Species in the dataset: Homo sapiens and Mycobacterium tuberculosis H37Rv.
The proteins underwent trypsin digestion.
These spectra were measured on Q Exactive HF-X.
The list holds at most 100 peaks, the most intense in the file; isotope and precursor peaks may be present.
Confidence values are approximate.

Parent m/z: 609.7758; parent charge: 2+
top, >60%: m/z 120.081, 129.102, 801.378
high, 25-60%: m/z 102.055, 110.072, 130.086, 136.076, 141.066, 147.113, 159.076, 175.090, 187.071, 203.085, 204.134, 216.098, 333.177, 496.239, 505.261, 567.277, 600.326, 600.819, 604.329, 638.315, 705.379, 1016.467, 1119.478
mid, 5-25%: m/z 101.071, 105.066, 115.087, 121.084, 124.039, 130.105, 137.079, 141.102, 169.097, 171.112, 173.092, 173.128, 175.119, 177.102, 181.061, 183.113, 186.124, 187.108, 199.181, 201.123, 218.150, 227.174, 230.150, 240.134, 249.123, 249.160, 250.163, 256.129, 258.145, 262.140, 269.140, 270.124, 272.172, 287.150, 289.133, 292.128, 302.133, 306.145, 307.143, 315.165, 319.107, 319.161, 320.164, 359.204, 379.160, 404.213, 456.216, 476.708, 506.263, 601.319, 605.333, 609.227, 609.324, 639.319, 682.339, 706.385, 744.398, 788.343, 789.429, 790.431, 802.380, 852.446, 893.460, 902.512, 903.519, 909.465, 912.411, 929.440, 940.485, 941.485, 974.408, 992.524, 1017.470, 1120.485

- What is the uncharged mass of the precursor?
  It comes to 1217.537 Da, via (m/z − 1.00728) × 2.

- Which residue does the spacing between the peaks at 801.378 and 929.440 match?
  The peaks are 128.062 apart, matching glutamine (Q) with residue mass 128.059.

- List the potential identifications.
  1. VCSQYAAYGEK [almost certain]

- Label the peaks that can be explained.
  y1+ (147.113); y3+ (333.177); y4+ (496.239); y5+ (567.277); y6+ (638.315); y7+ (801.378); y8+ (929.440); y9+ (1016.467); y10+ (1119.478); b2+ (203.085); y1-H2O+ (129.102); y1-NH3+ (130.086); y2-H2O+ (258.145); y3-H2O+ (315.165); y8-NH3+ (912.411); y8-H2O++ (456.216); a2+ (175.090); internal AYG (292.128); internal YAA (306.145); internal CSQ (319.107); internal SQY (379.160); immonium Q (101.071); immonium E (102.055); immonium Y (136.076); y1-H2O+ isotope (130.105); immonium Y isotope (137.079); y6+ isotope (639.319); y7+ isotope (802.380); y9+ isotope (1017.470); y10+ isotope (1120.485)